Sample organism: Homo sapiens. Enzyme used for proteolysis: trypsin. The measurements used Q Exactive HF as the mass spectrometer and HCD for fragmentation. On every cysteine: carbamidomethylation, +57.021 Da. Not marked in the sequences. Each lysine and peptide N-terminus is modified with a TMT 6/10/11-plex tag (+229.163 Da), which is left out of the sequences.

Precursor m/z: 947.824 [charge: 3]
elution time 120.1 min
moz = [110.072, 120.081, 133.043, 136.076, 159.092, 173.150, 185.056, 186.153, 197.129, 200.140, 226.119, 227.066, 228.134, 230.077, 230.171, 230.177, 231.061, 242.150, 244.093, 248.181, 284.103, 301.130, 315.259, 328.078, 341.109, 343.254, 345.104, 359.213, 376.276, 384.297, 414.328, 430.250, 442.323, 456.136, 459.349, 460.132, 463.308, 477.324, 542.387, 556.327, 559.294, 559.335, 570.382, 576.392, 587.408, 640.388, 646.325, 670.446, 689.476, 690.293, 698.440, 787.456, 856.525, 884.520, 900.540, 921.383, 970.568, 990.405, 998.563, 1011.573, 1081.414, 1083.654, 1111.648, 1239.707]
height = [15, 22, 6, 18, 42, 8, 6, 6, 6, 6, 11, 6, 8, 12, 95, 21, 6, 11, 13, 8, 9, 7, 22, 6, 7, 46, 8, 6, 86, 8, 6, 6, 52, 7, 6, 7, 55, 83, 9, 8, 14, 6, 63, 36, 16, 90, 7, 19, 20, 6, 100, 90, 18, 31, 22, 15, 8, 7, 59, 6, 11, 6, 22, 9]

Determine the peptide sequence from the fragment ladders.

The precursor ion at m/z 947.824 carries charge 3+, so its neutral mass is 2840.450 Da.

y ions: C-terminus first, starting mass water plus a proton (19.018):
y1 376.276: +357.258 = K(+229.16)
y2 477.324: +101.048 = T
y3 640.388: +163.064 = Y
y4 787.456: +147.068 = F
y5 900.540: +113.084 = L/I
Remainder from the last y ion to MH+: 1940.92 = an unassigned stretch

b ions read from the N-terminal end; the starting point is a proton (1.007):
b1 343.254: +342.247 = L/I with the terminal +229.16
b2 442.323: +99.069 = V
b3 570.382: +128.059 = Q
b4 698.440: +128.058 = Q
b5 884.520: +186.080 = W
b6 998.563: +114.043 = N
b7 1111.648: +113.085 = L/I
b8 1239.707: +128.059 = Q

From b 1239.707, y 900.540 and the neutral mass: 702.22 = an unassigned stretch

Result: LVQQWNLQ(702.22 Da)LFYTK, incomplete where a mass is shown. Any L could be I.

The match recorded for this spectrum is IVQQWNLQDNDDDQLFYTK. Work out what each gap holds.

- DNDDDQ: calculated 702.209, observed 702.22
The peptide's calculated mass is 2840.439 Da.

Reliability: 0.99
Peak identities: 376.276 -> y1, 477.324 -> y2, 640.388 -> y3, 787.456 -> y4, 900.540 -> y5, 343.254 -> b1, 442.323 -> b2, 570.382 -> b3, 698.440 -> b4, 884.520 -> b5, 998.563 -> b6, 1111.648 -> b7, 1239.707 -> b8, 1011.573 -> y6-NH3, 315.259 -> a1, 414.328 -> a2, 542.387 -> a3, 670.446 -> a4, 856.525 -> a5, 970.568 -> a6, 1083.654 -> a7, 200.140 -> VQ-CO internal, 228.134 -> VQ internal, 230.077 -> DN internal, 231.061 -> DD internal, 242.150 -> LQ internal, 244.093 -> QD internal, 301.130 -> WN internal, 345.104 -> DND internal, 460.132 -> DNDD internal, 120.081 -> Imm-F, 136.076 -> Imm-Y, 159.092 -> Imm-W, 230.171 -> cleaved tag